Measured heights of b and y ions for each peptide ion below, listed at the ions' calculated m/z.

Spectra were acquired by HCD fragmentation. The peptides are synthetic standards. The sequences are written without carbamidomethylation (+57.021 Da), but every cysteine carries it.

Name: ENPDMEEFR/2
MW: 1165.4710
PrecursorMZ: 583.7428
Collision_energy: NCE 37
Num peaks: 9
175.119 40 y1
244.093 13 b2
322.187 64 y2
451.230 35 y3
462.200 18 y7++
580.273 39 y4
711.313 100 y5
826.340 96 y6
923.393 95 y7

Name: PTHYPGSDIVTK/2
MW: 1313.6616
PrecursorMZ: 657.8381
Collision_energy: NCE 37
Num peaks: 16
147.113 21 y1
199.108 3 b2
248.160 32 y2
336.167 28 b3
347.229 14 y3
428.185 14 b8++
460.313 15 y4
499.230 16 b4
558.788 5 y10++
719.393 10 y7
816.446 100 y8
855.363 20 b8
968.447 10 b9
979.509 28 y9
1067.516 2 b10
1116.568 2 y10

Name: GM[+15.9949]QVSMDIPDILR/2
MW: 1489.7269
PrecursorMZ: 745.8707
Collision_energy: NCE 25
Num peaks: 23
175.119 3 y1
205.064 10 b2
288.203 6 y2
333.123 33 b3
401.287 4 y3
432.191 35 b4
516.314 2 y4
519.223 7 b5
530.279 1 y9++
613.367 69 y5
643.842 13 y11++
650.264 5 b6
717.360 1 y12++
726.451 19 y6
765.291 4 b7
841.478 28 y7
878.375 15 b8
972.518 22 y8
1059.550 100 y9
1158.619 21 y10
1203.538 2 b11
1286.677 9 y11
1316.622 1 b12

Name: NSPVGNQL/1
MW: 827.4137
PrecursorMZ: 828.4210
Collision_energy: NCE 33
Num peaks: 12
202.082 10 b2
260.160 13 y2
299.135 22 b3
374.203 6 y3
398.203 10 b4
431.225 9 y4
455.225 9 b5
530.293 4 y5
569.268 10 b6
627.346 100 y6
697.326 11 b7
714.378 7 y7